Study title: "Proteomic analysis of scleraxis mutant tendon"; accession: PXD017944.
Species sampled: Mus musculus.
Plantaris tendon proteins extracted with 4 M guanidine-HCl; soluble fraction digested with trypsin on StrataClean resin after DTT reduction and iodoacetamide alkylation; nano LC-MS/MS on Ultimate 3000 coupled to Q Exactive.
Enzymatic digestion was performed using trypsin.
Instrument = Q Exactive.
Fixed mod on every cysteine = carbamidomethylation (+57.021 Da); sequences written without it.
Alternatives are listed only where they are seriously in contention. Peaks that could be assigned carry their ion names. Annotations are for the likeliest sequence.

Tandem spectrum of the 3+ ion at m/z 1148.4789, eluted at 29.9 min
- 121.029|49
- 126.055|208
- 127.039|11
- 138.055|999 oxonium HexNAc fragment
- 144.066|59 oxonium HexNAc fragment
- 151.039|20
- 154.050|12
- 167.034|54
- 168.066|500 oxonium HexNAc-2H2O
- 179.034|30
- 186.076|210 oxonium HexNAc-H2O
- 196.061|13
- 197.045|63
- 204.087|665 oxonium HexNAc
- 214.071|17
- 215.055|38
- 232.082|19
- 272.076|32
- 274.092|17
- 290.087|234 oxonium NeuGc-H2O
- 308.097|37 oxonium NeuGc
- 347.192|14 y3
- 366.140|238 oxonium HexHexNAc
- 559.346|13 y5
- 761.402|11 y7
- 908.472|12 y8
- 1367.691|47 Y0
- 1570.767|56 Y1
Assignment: N[Glycan:HexNAc4Hex4NeuGc2]MTLFSDLVAEK as its M+1 isotope (90%)
Molecular formula: C138H224N20O78S; Theoretical neutral mass: 3441.3897 Da; Source protein: Collagen alpha-2(VI) chain (Col6a2, Q02788); Protein positions: 800-811; Organism: Mus musculus; Precursor neutral mass: 3442.415 Da (M+1 peak); Order taken from the database: N1-L4, S6-D7, L8-V9, A10-K12